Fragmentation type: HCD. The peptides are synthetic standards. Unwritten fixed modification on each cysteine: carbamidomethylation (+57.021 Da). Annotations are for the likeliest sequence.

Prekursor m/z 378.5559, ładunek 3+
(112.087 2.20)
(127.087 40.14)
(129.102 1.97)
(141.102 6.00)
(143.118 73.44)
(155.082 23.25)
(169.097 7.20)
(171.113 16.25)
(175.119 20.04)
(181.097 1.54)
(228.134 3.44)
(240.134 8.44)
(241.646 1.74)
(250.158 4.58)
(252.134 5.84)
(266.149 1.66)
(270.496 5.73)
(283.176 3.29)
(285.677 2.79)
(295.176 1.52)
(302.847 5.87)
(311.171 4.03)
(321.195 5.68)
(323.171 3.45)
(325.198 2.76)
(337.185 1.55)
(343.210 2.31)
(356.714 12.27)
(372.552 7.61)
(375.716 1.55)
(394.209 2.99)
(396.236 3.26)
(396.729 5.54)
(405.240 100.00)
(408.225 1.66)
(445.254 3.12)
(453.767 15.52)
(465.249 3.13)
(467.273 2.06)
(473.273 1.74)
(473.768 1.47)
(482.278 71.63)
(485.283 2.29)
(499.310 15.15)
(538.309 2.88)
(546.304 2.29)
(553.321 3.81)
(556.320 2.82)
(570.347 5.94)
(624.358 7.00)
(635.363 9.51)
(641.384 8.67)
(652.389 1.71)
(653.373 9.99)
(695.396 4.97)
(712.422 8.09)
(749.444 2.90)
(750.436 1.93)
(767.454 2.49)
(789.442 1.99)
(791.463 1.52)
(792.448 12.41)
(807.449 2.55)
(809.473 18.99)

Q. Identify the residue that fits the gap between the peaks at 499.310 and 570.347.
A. The spacing of 71.037 matches alanine (A), whose residue mass is 71.037.

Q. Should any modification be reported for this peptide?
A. None.

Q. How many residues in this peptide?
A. A total of 12 residues.

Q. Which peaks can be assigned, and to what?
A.
- 175.119: y1 +R
- 499.310: y4 +PAR
- 250.158: y4++
- 570.347: y5 +A
- 285.677: y5++
- 641.384: y6 +A
- 321.195: y6++
- 712.422: y7 +A
- 356.714: y7++
- 809.473: y8 +P
- 405.240: y8++
- 453.767: y9++ +P
- 302.847: y9+++
- 482.278: y10++ +G
- 171.113: b2 +GL
- 228.134: b3 +G
- 241.646: y4-NH3++
- 553.321: y5-NH3
- 624.358: y6-NH3
- 695.396: y7-NH3
- 792.448: y8-NH3
- 396.729: y8-NH3++
- 445.254: y9-NH3++
- 473.768: y10-NH3++
- 546.304: b7-H2O
- 143.118: a2
- 372.552: prec-H2O+++
- 127.087: int(GP-CO)
- 141.102: int(PA-CO)
- 155.082: int(GP)
- 169.097: int(PA)
- 240.134: int(PAA)
- 252.134: int(GPP)
- 266.149: int(PPA)
- 311.171: int(PAAA)
- 323.171: int(GPPA)
- 325.198: int(PAR)
- 337.185: int(PPAA)
- 396.236: int(APAR)
- 408.225: int(PPAAA)
- 112.087: immonium R-NH3

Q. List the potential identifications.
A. GLGPPAAAPARR
Assignment confidence: 0.99